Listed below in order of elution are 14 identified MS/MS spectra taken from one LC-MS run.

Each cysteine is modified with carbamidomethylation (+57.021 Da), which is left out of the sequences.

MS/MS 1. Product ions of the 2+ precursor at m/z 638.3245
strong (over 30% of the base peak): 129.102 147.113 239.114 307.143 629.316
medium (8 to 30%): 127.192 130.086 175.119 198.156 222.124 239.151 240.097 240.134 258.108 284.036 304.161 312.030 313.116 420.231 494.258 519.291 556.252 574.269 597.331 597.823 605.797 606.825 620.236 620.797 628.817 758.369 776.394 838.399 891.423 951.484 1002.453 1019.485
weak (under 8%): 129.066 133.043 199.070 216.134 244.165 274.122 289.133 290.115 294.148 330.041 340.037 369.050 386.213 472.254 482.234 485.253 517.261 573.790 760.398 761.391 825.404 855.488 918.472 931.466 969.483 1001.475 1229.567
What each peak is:
* 129.10 = y(1)-H2O
* 130.09 = y(1)-NH3
* 133.04 = imm. C(cam)
* 147.11 = y(1)
* 239.15 = b(2)-H2O
* 240.10 = QE-H2O internal
* 240.13 = b(2)-NH3
* 258.11 = QE internal
* 274.12 = LC internal
* 289.13 = y(2)-H2O
* 290.12 = y(2)-NH3
* 307.14 = y(2)
* 420.23 = y(3)
* 482.23 = b(4)-H2O
* 485.25 = b(8)(2+)
* 519.29 = y(4)
* 629.32 = p-H2O(2+)
* 776.39 = y(6)
* 838.40 = b(7)-H2O
* 891.42 = y(7)
* 951.48 = b(8)-H2O
* 1001.48 = y(8)-H2O
* 1002.45 = y(8)-NH3
* 1019.49 = y(8)
Plausible peptides:
* QKQDQEVLCK (prob. 99%)
Neutral mass: 1274.634 Da
Order taken from the database: Q1-K2, Q5-E6

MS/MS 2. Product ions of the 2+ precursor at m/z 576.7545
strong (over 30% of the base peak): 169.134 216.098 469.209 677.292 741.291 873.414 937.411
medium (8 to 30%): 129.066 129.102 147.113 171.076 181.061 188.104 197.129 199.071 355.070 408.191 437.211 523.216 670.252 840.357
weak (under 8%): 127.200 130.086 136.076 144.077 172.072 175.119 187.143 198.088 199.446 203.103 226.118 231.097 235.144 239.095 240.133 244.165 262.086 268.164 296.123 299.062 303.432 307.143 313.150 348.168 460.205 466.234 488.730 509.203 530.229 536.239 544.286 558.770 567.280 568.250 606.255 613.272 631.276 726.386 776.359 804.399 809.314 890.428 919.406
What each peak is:
* 129.10 = y(1)-H2O
* 130.09 = y(1)-NH3
* 147.11 = y(1)
* 169.13 = PV-CO internal
* 188.10 = a(2)
* 197.13 = PV internal
* 198.09 = b(2)-H2O
* 199.07 = b(2)-NH3
* 216.10 = b(2)
* 262.09 = TC internal
* 268.16 = PVA internal
* 296.12 = b(3)-NH3
* 307.14 = y(2)
* 313.15 = b(3)
* 408.19 = y(3)
* 437.21 = y(8)-CH4SO(2+)
* 460.21 = y(8)-H2O(2+)
* 466.23 = b(5)-NH3
* 469.21 = y(8)(2+)
* 523.22 = y(4)
* 530.23 = PVAM[Oxidation]D internal
* 606.26 = y(5)-CH4SO
* 631.28 = PVAM[Oxidation]DT internal
* 670.25 = y(5)
* 677.29 = y(6)-CH4SO
* 741.29 = y(6)
* 776.36 = y(7)-CH4SO
* 840.36 = y(7)
* 873.41 = y(8)-CH4SO
* 919.41 = y(8)-H2O
* 937.41 = y(8)
Plausible peptides:
* TNPVAM[Oxidation]DTCK (prob. 99%)
Neutral mass: 1151.494 Da
Order taken from the database: T1-N2

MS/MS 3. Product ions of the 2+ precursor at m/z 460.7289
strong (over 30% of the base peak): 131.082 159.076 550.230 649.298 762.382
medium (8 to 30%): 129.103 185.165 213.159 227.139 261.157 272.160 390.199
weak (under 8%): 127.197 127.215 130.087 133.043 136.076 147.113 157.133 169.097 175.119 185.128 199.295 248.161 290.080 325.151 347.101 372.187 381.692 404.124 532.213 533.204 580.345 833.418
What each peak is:
* 129.10 = y(1)-H2O
* 130.09 = y(1)-NH3
* 131.08 = a(2)
* 133.04 = imm. C(cam)
* 147.11 = y(1)
* 157.13 = AL-CO internal
* 159.08 = b(2)
* 185.13 = AL internal
* 185.17 = LV-CO internal
* 213.16 = LV internal
* 261.16 = y(3)
* 272.16 = b(3)
* 290.08 = CE internal
* 325.15 = y(6)(2+)
* 347.10 = CEG internal
* 372.19 = y(4)-H2O
* 381.69 = y(7)(2+)
* 390.20 = y(4)
* 404.12 = CEGG internal
* 532.21 = y(5)-H2O
* 533.20 = y(5)-NH3
* 550.23 = y(5)
* 649.30 = y(6)
* 762.38 = y(7)
* 833.42 = y(8)
Plausible peptides:
* SALVCEGGK (prob. 99%)
Neutral mass: 919.443 Da
Order taken from the database: none

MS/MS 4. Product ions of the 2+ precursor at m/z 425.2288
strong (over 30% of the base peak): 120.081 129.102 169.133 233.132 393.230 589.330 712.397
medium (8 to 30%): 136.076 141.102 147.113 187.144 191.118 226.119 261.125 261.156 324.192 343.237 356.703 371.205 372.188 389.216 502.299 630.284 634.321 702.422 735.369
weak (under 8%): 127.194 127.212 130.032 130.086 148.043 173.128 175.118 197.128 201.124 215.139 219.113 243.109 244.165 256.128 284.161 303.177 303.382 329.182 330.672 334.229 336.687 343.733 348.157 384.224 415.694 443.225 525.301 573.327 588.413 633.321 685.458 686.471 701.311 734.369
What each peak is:
* 129.10 = y(1)-H2O
* 130.09 = y(1)-NH3
* 147.11 = y(1)
* 197.13 = b(2)-CH4SO
* 233.13 = a(2)
* 261.13 = b(2)
* 261.16 = y(2)
* 284.16 = b(3)-CH4SO
* 329.18 = SIQ internal
* 348.16 = b(3)
* 371.21 = y(3)-H2O
* 372.19 = y(3)-NH3
* 389.22 = y(3)
* 393.23 = p-CH4SO(2+)
* 443.23 = b(4)-H2O
* 502.30 = y(4)
* 525.30 = b(5)-CH4SO
* 589.33 = y(5)
* 702.42 = y(6)
Plausible peptides:
* M[Oxidation]ISIQNK (prob. 99%)
Neutral mass: 848.443 Da
Order taken from the database: none

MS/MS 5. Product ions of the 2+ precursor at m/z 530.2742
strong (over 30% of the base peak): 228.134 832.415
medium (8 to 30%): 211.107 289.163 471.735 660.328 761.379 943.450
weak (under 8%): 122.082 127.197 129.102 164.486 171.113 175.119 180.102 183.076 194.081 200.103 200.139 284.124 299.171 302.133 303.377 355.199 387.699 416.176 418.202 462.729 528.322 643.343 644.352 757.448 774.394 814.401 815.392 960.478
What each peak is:
* 175.12 = y(1)
* 200.10 = QA internal
* 200.14 = a(2)
* 211.11 = b(2)-NH3
* 228.13 = b(2)
* 284.12 = ATE-H2O internal
* 289.16 = y(2)
* 299.17 = b(3)
* 302.13 = ATE internal
* 418.20 = y(3)
* 471.74 = y(8)-H2O(2+)
* 660.33 = y(5)
* 761.38 = y(6)
* 814.40 = y(7)-H2O
* 815.39 = y(7)-NH3
* 832.42 = y(7)
* 943.45 = y(8)-NH3
* 960.48 = y(8)
Plausible peptides:
* VQATELENR (prob. 99%)
Neutral mass: 1058.534 Da
Order taken from the database: E5-L6

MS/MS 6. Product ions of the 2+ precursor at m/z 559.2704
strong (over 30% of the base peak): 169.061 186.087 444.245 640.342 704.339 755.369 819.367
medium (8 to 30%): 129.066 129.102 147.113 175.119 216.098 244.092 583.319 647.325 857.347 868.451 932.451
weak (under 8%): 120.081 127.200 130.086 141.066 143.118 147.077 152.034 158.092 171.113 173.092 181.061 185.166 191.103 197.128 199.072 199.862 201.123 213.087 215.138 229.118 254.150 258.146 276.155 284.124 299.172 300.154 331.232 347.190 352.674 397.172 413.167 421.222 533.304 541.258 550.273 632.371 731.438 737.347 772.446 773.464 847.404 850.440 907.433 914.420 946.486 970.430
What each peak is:
* 158.09 = a(2)
* 169.06 = b(2)-NH3
* 175.12 = y(1)
* 186.09 = b(2)
* 201.12 = ID-CO internal
* 229.12 = ID internal
* 284.12 = GPE internal
* 299.17 = b(3)
* 352.67 = y(6)(2+)
* 397.17 = b(4)-NH3
* 421.22 = y(3)
* 583.32 = y(5)-CH4SO
* 640.34 = y(6)-CH4SO
* 647.33 = y(5)
* 704.34 = y(6)
* 755.37 = y(7)-CH4SO
* 819.37 = y(7)
* 868.45 = y(8)-CH4SO
* 932.45 = y(8)
Plausible peptides:
* GQIDGPEVM[Oxidation]R (prob. 99%)
Neutral mass: 1116.526 Da
Order taken from the database: G1-Q2, P6-E7, V8-M9

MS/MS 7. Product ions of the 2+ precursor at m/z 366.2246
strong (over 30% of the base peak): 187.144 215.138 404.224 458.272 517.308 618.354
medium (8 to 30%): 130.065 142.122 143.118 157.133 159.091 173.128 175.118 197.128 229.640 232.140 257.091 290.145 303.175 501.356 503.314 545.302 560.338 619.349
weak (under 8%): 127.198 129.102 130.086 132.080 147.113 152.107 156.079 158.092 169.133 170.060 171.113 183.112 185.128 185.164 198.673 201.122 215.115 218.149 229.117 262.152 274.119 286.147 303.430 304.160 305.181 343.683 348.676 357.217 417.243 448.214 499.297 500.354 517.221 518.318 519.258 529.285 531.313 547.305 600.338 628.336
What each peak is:
* 158.09 = y(1)-NH3
* 175.12 = y(1)
* 187.14 = a(2)
* 197.13 = b(2)-H2O
* 215.12 = y(2)-NH3
* 215.14 = b(2)
* 232.14 = y(2)
* 286.15 = y(3)-NH3
* 303.18 = y(3)
* 357.22 = p-H2O(2+)
* 404.22 = y(4)
* 499.30 = y(5)-H2O
* 517.31 = y(5)
* 618.35 = y(6)
Plausible peptides:
* ITLTAGR (prob. 99%)
Neutral mass: 730.435 Da
Order taken from the database: none

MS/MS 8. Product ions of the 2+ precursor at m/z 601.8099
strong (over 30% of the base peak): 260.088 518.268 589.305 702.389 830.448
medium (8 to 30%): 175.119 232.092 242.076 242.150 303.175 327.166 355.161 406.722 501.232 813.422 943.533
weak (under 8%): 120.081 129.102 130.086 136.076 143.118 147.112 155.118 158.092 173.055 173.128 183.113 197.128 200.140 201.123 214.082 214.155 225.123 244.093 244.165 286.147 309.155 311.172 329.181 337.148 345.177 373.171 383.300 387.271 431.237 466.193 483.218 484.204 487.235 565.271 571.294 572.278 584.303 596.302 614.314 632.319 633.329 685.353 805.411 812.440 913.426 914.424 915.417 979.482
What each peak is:
* 158.09 = y(1)-NH3
* 173.06 = b(2)
* 173.13 = SI-CO internal
* 175.12 = y(1)
* 183.11 = SI-H2O internal
* 201.12 = SI internal
* 214.16 = IQ-CO internal
* 232.09 = a(3)
* 242.08 = b(3)-H2O
* 242.15 = IQ internal
* 260.09 = b(3)
* 286.15 = y(2)-NH3
* 303.18 = y(2)
* 311.17 = SIQ-H2O internal
* 329.18 = SIQ internal
* 345.18 = a(4)
* 355.16 = b(4)-H2O
* 373.17 = b(4)
* 406.72 = y(7)-H2O(2+)
* 431.24 = y(3)
* 483.22 = b(5)-H2O
* 484.20 = b(5)-NH3
* 501.23 = b(5)
* 518.27 = y(4)
* 571.29 = y(5)-H2O
* 572.28 = y(5)-NH3
* 589.31 = y(5)
* 596.30 = b(6)-H2O
* 614.31 = b(6)
* 685.35 = b(7)
* 702.39 = y(6)
* 812.44 = y(7)-H2O
* 813.42 = y(7)-NH3
* 830.45 = y(7)
* 943.53 = y(8)
Plausible peptides:
* DGSIQIASQQR (prob. 99%)
Neutral mass: 1201.605 Da
Order taken from the database: D1-G2

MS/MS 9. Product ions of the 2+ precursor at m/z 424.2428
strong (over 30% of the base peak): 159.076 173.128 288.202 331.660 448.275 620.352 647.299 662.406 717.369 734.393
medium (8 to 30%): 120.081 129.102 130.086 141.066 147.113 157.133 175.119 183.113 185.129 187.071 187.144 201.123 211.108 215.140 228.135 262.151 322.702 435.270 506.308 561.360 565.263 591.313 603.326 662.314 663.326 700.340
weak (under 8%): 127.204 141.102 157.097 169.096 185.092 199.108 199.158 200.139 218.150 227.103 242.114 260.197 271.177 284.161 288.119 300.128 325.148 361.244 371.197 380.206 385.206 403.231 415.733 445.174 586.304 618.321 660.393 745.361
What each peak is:
* 120.08 = imm. F
* 175.12 = y(1)
* 200.14 = a(2)
* 211.11 = b(2)-NH3
* 228.14 = b(2)
* 271.18 = y(2)-NH3
* 288.20 = y(2)
* 300.13 = NNA internal
* 325.15 = b(3)-NH3
* 415.73 = p-NH3(2+)
* 435.27 = y(3)
* 506.31 = y(4)
* 603.33 = y(5)-NH3
* 620.35 = y(5)
* 717.37 = y(6)-NH3
* 734.39 = y(6)
Plausible peptides:
* INNAFIR (prob. 99%)
Neutral mass: 846.471 Da
Order taken from the database: none

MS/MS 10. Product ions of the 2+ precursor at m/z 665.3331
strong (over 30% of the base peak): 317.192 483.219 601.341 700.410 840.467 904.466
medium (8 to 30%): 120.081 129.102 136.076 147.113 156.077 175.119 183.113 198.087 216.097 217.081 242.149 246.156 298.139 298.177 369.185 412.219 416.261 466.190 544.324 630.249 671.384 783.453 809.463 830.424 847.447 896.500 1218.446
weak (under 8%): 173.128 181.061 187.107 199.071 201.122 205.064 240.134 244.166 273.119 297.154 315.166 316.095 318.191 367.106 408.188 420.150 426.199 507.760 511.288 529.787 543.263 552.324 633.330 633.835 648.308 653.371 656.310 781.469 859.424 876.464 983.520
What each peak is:
* 175.12 = y(1)
* 183.11 = a(2)
* 187.11 = VS internal
* 198.09 = SQ-H2O internal
* 205.06 = GM[Oxidation] internal
* 216.10 = SQ internal
* 242.15 = VAA internal
* 246.16 = y(2)
* 273.12 = SQG internal
* 297.15 = VSQ-H2O internal
* 298.14 = b(3)
* 315.17 = VSQ internal
* 317.19 = y(3)
* 408.19 = b(4)-H2O
* 416.26 = y(4)
* 426.20 = b(4)
* 466.19 = b(5)-NH3
* 483.22 = b(5)
* 544.32 = y(5)
* 601.34 = y(6)
* 630.25 = b(6)
* 633.33 = p-CH4SO(2+)
* 633.84 = p-CH4SO(2+) iso1
* 700.41 = y(7)
* 830.42 = y(8)-NH3
* 840.47 = y(9)-CH4SO
* 847.45 = y(8)
* 904.47 = y(9)
Plausible peptides:
* [Gln->pyro-Glu]-QVSQGM[Oxidation]VGQVAAR (prob. 99%)
Neutral mass: 1328.652 Da
Order taken from the database: Q1-S3

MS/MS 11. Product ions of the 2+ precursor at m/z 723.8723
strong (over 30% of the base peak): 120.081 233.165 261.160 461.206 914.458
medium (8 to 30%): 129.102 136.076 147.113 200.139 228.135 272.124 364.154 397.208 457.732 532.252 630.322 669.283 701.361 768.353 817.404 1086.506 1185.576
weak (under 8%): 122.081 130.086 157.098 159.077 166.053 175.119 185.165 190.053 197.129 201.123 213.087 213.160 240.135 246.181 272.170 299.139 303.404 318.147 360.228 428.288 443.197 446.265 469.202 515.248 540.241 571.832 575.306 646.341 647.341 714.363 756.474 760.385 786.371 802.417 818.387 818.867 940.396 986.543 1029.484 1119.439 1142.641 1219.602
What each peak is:
* 120.08 = imm. F
* 129.10 = y(1)-H2O
* 130.09 = y(1)-NH3
* 147.11 = y(1)
* 157.10 = VG internal
* 185.17 = LV-CO internal
* 213.09 = DP internal
* 213.16 = LV internal
* 233.17 = a(2)
* 246.18 = y(2)
* 261.16 = b(2)
* 272.12 = VGD internal
* 360.23 = b(3)
* 446.27 = y(4)
* 457.73 = y(9)(2+)
* 469.20 = PGGQE internal
* 515.25 = y(10)(2+)
* 540.24 = PGGQEA internal
* 575.31 = y(5)
* 714.36 = p-H2O(2+)
* 760.39 = y(7)
* 817.40 = y(8)
* 914.46 = y(9)
* 1029.48 = y(10)
* 1086.51 = y(11)
* 1185.58 = y(12)
Plausible peptides:
* FLVGDPGGQEAEVK picked at isotope +1 (prob. 90%)
Neutral mass: 1445.730 Da (M+1 peak)
Order taken from the database: F1-L2, G8-Q9, A11-E12

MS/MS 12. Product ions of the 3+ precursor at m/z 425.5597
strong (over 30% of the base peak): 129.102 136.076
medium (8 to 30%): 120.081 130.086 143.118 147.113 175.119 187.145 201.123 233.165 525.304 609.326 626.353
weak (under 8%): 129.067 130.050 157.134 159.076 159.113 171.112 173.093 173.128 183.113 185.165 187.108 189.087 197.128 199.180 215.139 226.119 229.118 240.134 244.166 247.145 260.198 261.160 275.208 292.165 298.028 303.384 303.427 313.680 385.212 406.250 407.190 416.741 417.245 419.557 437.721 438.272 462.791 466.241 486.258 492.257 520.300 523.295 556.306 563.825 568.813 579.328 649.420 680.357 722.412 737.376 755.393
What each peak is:
* 129.10 = y(1)-H2O
* 130.09 = y(1)-NH3
* 136.08 = imm. Y
* 147.11 = y(1)
* 275.21 = y(2)
* 292.17 = b(2)
* 313.68 = y(5)(2+)
* 407.19 = b(3)
* 419.56 = p-H2O(3+)
* 438.27 = y(3)
* 486.26 = KDLE internal
* 492.26 = y(8)(2+)
* 525.30 = y(4)
* 556.31 = y(9)(2+)
* 609.33 = y(5)-NH3
* 626.35 = y(5)
* 755.39 = y(6)
Plausible peptides:
* YKDLETSYKK (prob. 99%)
Neutral mass: 1273.657 Da
Order taken from the database: none

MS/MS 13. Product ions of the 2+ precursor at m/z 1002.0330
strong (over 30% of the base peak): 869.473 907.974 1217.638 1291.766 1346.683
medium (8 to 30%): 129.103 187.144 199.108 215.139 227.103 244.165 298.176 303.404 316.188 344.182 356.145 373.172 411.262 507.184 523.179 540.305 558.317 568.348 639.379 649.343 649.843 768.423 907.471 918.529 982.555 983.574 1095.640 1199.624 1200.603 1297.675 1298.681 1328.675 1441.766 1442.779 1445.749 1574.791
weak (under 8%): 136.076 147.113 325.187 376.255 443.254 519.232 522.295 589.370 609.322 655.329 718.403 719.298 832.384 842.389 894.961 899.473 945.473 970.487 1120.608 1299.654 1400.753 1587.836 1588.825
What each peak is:
* 129.10 = y(1)-H2O
* 147.11 = y(1)
* 187.14 = a(2)
* 199.11 = EP-CO internal
* 215.14 = b(2)
* 227.10 = EP internal
* 298.18 = b(3)-H2O
* 316.19 = b(3)
* 344.18 = TLE internal
* 376.26 = y(3)
* 411.26 = b(4)-H2O
* 540.31 = b(5)-H2O
* 558.32 = b(5)
* 589.37 = y(5)
* 609.32 = y(11)(2+)
* 639.38 = b(6)-H2O
* 718.40 = y(6)
* 768.42 = b(7)-H2O
* 894.96 = y(16)(2+)
* 918.53 = y(8)
* 1199.62 = y(11)-H2O
* 1200.60 = y(11)-NH3
* 1217.64 = y(11)
* 1328.68 = y(12)-H2O
* 1346.68 = y(12)
* 1445.75 = y(13)
* 1574.79 = y(14)
Plausible peptides:
* TITLEVEPSDSIENVKTK (prob. 99%)
Neutral mass: 2002.051 Da
Order taken from the database: T1-I2, P8-D10, S11-I12, N14-V15, K16-T17

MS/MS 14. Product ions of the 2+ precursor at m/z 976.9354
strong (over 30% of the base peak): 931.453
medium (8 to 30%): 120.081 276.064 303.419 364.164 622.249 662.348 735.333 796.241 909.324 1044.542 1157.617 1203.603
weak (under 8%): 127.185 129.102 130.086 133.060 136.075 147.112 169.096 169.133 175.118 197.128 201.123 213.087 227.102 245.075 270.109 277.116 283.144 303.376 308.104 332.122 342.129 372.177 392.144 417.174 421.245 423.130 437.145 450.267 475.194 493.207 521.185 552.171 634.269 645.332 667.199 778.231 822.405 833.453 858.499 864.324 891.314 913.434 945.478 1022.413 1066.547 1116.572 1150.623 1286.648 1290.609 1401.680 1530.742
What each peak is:
* 120.08 = imm. F
* 129.10 = y(1)-H2O
* 130.09 = y(1)-NH3
* 147.11 = y(1)
* 169.13 = PV-CO internal
* 197.13 = PV internal
* 245.08 = ED internal
* 276.06 = b(2)
* 277.12 = FE internal
* 308.10 = CF internal
* 364.16 = y(3)
* 372.18 = LEE internal
* 392.14 = FED internal
* 423.13 = b(3)
* 437.15 = CFE internal
* 475.19 = y(4)-H2O
* 493.21 = y(4)
* 521.19 = FEDE internal
* 552.17 = b(4)
* 622.25 = y(5)
* 667.20 = b(5)
* 735.33 = y(6)
* 778.23 = b(6)-H2O
* 796.24 = b(6)
* 891.31 = b(7)-H2O
* 909.32 = b(7)
* 913.43 = y(8)-H2O
* 931.45 = y(8)
* 1022.41 = b(8)
* 1044.54 = y(9)
* 1157.62 = y(10)
* 1286.65 = y(11)
* 1401.68 = y(12)
* 1530.74 = y(13)
Plausible peptides:
* DCFEDELIPVLEECGK (prob. 99%)
Neutral mass: 1951.856 Da
Order taken from the database: D1-C2, P9-V10, C14-G15

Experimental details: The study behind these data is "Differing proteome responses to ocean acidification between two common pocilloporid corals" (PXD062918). Organism of origin: Stylophora pistillata. The study asks how two pocilloporid corals, Stylophora pistillata and Pocillopora damicornis, adjust their proteomes to ocean acidification. Colonies were kept for about two months in seawater at control (~480 ppm), moderate (~940 ppm) or high (~2800 ppm) pCO2, and whole-body tissue was analysed by label-free quantitative proteomics with three or more replicates per species and treatment. Tissue lysed in 5% SDS buffer with grinding and sonication, reduced (DTT), alkylated (IAA), ethanol-precipitated, digested with trypsin, C18 SPE desalted; label-free LC-MS/MS on Q Exactive HF (P. damicornis) and Orbitrap Fusion Lumos. The sample: material: whole body tissue; treatment: seawater pCO2 ~480 ppm (control); time: 62 days; medium: seawater at 28 C; method: Q Exactive HF, label-free. Digest: trypsin. Fragmentation type: HCD.